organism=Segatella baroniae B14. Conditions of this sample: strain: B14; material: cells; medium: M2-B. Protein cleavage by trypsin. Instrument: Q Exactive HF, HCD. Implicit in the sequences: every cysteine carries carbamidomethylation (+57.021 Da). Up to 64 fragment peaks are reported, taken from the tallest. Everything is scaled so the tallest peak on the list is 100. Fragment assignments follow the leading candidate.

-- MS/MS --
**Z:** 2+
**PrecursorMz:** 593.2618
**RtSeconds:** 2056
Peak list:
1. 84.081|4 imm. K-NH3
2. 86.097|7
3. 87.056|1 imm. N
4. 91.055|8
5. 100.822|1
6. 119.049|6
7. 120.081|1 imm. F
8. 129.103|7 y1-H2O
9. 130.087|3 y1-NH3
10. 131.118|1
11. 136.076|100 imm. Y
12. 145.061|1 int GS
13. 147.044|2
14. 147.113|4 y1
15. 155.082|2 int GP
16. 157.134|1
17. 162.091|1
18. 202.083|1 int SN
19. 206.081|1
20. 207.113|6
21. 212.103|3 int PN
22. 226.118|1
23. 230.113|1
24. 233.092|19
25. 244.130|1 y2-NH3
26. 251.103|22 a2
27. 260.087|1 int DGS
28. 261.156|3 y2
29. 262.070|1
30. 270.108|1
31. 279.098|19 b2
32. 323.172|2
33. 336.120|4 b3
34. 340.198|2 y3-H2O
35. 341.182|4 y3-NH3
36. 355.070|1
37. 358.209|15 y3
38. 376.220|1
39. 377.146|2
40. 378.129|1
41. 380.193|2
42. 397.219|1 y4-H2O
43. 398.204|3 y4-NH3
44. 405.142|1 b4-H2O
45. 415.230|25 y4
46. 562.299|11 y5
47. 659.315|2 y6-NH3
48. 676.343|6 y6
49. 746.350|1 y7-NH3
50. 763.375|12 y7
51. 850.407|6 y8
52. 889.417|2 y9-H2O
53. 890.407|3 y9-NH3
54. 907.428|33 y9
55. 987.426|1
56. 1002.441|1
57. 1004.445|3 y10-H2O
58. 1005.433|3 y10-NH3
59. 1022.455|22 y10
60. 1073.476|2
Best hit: YDGSSNFGPNK
ID confidence: 99%
Also possible: none
Mass error: -0.6 ppm
Backbone bonds with an ion: 10 of 10
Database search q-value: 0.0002
Precursor neutral mass: 1184.509 Da
Order not fixed by the main ion series: none